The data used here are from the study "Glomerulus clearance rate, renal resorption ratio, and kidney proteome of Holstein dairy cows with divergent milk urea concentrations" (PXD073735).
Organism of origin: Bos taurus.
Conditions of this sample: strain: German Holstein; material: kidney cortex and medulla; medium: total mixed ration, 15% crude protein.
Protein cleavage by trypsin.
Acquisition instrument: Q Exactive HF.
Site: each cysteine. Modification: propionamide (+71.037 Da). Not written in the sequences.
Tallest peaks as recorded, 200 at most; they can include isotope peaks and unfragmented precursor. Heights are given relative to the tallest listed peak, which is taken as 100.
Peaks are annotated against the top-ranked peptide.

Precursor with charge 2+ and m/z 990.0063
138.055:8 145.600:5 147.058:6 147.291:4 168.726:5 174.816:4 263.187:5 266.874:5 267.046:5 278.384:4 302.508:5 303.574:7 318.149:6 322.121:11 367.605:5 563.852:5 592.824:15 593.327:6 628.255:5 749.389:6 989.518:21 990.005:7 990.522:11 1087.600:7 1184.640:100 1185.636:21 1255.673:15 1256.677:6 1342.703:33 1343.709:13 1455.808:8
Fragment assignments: y7 749.389, y10 1087.600, y11 1184.640, y11²⁺ 592.824, y12 1255.673, y13 1342.703, y14 1455.808, b2 322.121, precursor²⁺ 990.005, y11²⁺+i 593.327, y11+i 1185.636, y12+i 1256.677, y13+i 1343.709
Best candidate: FCTTLSAPPLQTTGPFAR
Probability correct: 90%
Theoretical neutral mass: 1977.9982 Da | Share of listed intensity explained: 68% | Bonds covered: 7 of 17 | From protein: Cubilin (CUBN, F1MKV7) | Location: 661-678 | Stretches of unproven order: F1-C2, P9-Q11, T12-R18